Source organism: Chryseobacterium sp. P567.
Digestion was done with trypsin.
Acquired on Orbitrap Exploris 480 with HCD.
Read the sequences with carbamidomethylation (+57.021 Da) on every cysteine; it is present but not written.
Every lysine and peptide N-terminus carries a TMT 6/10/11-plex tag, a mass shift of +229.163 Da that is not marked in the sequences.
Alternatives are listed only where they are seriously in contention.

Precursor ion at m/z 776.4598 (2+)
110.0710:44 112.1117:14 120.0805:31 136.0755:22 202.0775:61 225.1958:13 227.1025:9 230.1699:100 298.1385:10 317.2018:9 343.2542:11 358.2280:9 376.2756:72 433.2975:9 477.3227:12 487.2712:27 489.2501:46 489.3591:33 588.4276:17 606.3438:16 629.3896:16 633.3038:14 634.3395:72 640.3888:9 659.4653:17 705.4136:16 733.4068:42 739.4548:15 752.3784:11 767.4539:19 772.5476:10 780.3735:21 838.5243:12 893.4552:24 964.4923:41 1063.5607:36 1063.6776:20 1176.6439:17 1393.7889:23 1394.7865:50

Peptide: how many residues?
Its length is 11 residues.

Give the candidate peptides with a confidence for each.
- SGN[Deamidated]GSFLAVLK, 0.98

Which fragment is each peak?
[(376.2756, "y1"), (489.3591, "y2"), (588.4276, "y3"), (659.4653, "y4"), (772.5476, "y5"), (1063.6776, "y8"), (317.2018, "b1"), (489.2501, "b3"), (633.3038, "b5"), (780.3735, "b6"), (893.4552, "b7"), (964.4923, "b8"), (1063.5607, "b9"), (1176.6439, "b10"), (752.3784, "a6"), (767.4539, "p-H2O^2"), (120.0805, "imm. F"), (230.1699, "tag ion")]

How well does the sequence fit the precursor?
Calc. m/z 776.4610, error -1.5 ppm.